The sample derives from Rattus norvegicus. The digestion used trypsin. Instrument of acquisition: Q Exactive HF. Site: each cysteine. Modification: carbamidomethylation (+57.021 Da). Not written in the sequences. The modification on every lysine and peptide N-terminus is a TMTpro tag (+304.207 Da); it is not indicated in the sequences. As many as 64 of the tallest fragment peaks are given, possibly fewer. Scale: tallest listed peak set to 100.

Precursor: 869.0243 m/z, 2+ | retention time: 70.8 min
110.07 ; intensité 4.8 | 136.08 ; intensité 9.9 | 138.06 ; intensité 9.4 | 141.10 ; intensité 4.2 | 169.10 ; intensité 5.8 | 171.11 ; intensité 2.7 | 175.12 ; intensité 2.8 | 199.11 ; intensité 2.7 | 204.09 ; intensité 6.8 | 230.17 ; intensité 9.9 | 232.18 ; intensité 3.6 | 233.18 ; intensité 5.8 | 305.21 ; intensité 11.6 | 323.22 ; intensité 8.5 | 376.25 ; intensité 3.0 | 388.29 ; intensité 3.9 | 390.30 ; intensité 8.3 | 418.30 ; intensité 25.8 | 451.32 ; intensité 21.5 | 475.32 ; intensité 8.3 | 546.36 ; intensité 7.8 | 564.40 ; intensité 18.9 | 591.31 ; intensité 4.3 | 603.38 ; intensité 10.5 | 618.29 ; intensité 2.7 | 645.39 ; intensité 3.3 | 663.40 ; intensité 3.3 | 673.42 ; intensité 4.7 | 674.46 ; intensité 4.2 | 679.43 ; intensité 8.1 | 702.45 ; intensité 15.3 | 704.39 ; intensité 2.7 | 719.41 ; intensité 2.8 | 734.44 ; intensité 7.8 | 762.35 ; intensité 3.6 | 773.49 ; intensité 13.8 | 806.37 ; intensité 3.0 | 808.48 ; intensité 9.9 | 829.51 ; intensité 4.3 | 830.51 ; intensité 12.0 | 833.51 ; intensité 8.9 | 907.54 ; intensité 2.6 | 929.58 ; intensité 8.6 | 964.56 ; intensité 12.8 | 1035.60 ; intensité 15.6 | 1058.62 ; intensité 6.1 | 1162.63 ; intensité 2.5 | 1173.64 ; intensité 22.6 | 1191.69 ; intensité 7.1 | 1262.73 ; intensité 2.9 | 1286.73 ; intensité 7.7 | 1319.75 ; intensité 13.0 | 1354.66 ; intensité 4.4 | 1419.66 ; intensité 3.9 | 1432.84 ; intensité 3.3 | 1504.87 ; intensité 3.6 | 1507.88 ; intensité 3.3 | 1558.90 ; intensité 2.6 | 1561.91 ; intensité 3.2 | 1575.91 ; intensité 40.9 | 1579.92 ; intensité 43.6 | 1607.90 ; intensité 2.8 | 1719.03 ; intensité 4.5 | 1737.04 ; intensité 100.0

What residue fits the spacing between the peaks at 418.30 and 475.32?
Taking the difference yields 57.02, in agreement with glycine (G), residue mass 57.02.

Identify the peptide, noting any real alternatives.
1) LGAGVAGVEDIK, 0.99

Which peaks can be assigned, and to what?
| m/z | ion |
|---|---|
| 451.32 | y1 |
| 564.40 | y2 |
| 679.43 | y3 |
| 808.48 | y4 |
| 907.54 | y5 |
| 964.56 | y6 |
| 1035.60 | y7 |
| 1191.69 | y9 |
| 1262.73 | y10 |
| 1319.75 | y11 |
| 418.30 | b1 |
| 475.32 | b2 |
| 546.36 | b3 |
| 603.38 | b4 |
| 702.45 | b5 |
| 773.49 | b6 |
| 830.51 | b7 |
| 929.58 | b8 |
| 1058.62 | b9 |
| 1173.64 | b10 |
| 1286.73 | b11 |
| 390.30 | a1 |
| 1737.04 | prec |
| 171.11 | VA internal |
| 305.21 | whole tag |

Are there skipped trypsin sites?
There are none.